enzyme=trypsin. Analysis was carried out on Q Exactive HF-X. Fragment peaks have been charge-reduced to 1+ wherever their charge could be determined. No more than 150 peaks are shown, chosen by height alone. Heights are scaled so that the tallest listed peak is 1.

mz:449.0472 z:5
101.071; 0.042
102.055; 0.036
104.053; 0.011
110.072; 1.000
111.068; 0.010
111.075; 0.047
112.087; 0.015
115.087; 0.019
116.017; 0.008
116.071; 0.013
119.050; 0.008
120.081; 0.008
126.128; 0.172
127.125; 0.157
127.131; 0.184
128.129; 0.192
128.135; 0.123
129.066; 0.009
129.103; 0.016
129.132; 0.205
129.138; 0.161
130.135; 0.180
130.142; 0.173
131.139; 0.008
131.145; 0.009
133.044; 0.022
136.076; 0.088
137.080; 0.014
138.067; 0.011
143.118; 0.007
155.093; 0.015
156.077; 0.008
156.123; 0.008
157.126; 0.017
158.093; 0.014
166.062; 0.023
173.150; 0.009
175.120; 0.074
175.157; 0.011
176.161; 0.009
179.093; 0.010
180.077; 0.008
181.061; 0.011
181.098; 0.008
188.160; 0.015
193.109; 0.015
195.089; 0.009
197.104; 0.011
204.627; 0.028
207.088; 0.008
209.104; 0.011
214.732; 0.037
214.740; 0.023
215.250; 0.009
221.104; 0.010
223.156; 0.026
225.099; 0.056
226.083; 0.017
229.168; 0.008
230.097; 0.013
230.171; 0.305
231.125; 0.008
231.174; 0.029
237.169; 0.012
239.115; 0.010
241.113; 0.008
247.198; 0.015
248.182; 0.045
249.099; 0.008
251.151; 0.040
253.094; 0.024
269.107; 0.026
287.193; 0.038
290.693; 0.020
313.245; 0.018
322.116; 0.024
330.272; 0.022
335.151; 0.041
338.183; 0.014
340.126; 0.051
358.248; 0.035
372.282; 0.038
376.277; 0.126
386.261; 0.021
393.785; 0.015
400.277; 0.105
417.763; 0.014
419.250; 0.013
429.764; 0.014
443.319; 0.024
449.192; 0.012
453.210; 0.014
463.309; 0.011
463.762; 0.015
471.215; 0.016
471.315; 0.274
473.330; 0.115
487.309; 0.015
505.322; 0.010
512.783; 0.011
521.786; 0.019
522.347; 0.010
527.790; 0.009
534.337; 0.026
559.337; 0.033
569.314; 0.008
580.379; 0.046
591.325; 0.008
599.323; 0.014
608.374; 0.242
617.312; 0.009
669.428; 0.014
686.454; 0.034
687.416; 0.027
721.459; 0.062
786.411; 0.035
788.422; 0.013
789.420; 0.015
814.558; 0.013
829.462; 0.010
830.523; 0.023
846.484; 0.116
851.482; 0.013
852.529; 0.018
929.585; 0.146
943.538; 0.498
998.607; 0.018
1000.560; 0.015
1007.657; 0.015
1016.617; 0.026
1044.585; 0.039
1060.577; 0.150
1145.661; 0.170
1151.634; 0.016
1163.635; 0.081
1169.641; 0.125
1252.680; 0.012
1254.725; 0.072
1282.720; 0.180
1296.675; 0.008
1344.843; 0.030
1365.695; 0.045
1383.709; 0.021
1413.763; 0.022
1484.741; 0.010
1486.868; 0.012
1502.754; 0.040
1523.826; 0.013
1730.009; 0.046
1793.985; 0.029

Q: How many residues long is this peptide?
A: 16 amino acid residues.

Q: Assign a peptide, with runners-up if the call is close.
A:
1. [+229.1629]-GIAHLHSDHTPC[+57.0215]GRPK[+229.1629] - very strong

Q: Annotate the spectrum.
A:
110.072: immonium H
111.075: immonium H iso1
112.087: immonium R-NH3
126.128: tag reporter
127.125: tag reporter
127.131: tag reporter
128.129: tag reporter
128.135: tag reporter
129.132: tag reporter
129.138: tag reporter
130.135: tag reporter
130.142: tag reporter
131.139: tag reporter
131.145: tag reporter
133.044: immonium C(cam)
197.104: int(HS-CO)
207.088: int(HS-H2O)
209.104: int(AH)
221.104: int(HT-H2O)
223.156: int(HL-CO)
225.099: int(HS)
230.171: intact tag
231.174: intact tag iso1
237.169: y2²⁺
239.115: int(HT)
251.151: int(HL)
253.094: int(DH)
287.193: b1
322.116: int(HSD-H2O)
338.183: int(LHS)
340.126: int(HSD)
372.282: a2
376.277: y1
400.277: b2
429.764: b6²⁺
443.319: a3
453.210: int(LHSD)
463.762: y6-NH3²⁺
471.215: int(PC[+57.0215]GR)
471.315: b3
473.330: y2
521.786: b8-H2O²⁺
580.379: a4
591.325: y8²⁺
599.323: b9²⁺
608.374: b4
669.428: y4-NH3
686.454: y4
721.459: b5
829.462: y5-NH3
846.484: y5
943.538: y6
1044.585: y7
1060.577: b8
1163.635: y8-H2O
1296.675: y9
1365.695: y10-H2O
1383.709: y10
1502.754: y11-H2O

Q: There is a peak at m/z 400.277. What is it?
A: What appears at m/z 400.277 is b2, namely the first 2 residues (GI), charge 1+.